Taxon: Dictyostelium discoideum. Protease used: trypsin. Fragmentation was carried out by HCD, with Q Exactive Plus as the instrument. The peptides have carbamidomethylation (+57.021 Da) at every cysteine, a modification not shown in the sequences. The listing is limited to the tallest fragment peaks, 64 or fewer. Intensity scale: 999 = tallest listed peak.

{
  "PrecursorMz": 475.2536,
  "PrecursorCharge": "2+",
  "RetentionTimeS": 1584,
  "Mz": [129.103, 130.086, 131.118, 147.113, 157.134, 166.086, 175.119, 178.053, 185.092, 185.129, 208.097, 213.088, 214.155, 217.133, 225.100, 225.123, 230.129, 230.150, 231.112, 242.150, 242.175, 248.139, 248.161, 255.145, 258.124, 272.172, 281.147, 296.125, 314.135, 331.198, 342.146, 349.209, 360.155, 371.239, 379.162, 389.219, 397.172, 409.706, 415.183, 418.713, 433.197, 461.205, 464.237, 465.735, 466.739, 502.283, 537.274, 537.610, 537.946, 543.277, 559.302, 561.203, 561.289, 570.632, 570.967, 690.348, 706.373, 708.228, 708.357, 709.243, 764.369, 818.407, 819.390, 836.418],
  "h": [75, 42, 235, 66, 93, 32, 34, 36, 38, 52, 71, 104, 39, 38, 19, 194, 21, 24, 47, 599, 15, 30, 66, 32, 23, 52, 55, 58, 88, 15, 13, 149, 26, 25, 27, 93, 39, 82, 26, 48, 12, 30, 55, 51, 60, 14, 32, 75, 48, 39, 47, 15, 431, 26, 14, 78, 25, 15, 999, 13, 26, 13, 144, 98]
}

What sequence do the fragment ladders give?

Converting the precursor at m/z 475.2536 (2+) to neutral mass gives 948.493 Da.

Reading from the C-terminal end, the y series starts at water plus a proton (19.018):
y1 147.113: +128.095 = K
y2 248.161: +101.048 = T
y3 349.209: +101.048 = T
y4 464.237: +115.028 = D
y5 561.289: +97.052 = P
y6 708.357: +147.068 = F
y7 836.418: +128.061 = Q
Intact peptide (MH+) less the final y ion: 113.08 = L/I

The b series goes from the N-terminus, and its starting value is a proton (1.007):
b2 242.150: +241.143 = perhaps L/I + Q (order unknown)
b3 389.219: +147.069 = F

Spectrum assigned to IQFPDTTK (calc. 948.492 Da). These steps cannot tell L from I.

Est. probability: 99%
Matched peaks:
129.103: y1-H2O
130.086: y1-NH3
147.113: y1
185.092: internal PD-CO
213.088: internal PD
214.155: a2
225.123: b2-NH3
230.150: y2-H2O
242.150: b2
248.161: y2
281.147: y5 2+
296.125: internal PDT-H2O
314.135: internal PDT
331.198: y3-H2O
349.209: y3
360.155: internal FPD
389.219: b3
409.706: y7-H2O 2+
415.183: internal PDTT
418.713: y7 2+
461.205: internal FPDT
464.237: y4
466.739: parent-NH3 2+
543.277: y5-H2O
561.289: y5
690.348: y6-H2O
708.357: y6
818.407: y7-H2O
819.390: y7-NH3
836.418: y7